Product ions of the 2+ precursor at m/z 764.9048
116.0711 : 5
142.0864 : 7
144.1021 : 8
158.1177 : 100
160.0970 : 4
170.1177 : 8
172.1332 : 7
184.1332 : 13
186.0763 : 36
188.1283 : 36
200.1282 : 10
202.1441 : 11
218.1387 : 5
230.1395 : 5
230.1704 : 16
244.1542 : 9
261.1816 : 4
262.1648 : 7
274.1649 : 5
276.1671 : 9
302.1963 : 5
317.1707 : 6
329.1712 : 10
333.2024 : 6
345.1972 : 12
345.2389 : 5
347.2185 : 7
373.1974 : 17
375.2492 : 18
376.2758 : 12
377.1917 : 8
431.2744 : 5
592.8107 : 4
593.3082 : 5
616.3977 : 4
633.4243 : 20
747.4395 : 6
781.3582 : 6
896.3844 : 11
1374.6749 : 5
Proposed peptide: (tmt)-DYSADDTRK(tmt)
ID confidence: 90%
Alternatives: none
PTMs: a TMT 6/10/11-plex tag on the N-terminus and a TMT 6/10/11-plex tag on K9; Explained intensity: 19%; Backbone bonds with an ion: 4 of 8; Protein match: Dystrophin (Dmd, P11531); Residues: 2643-2651; Measured neutral mass: 1527.795 Da
Peak identities: 230.1704: tag ion, 345.1972: b1, 376.2758: y1, 592.8107: y8²⁺, 593.3082: y8²⁺ isotope, 616.3977: y3-NH3, 633.4243: y3, 781.3582: b5, 896.3844: b6

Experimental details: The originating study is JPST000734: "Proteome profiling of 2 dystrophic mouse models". Taxon: Mus musculus. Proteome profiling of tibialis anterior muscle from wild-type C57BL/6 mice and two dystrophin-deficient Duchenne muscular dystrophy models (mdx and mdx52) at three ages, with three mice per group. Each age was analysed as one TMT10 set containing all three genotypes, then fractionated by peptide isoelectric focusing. The proteins had been digested by trypsin. Instrument: Q Exactive (fragmentation by HCD).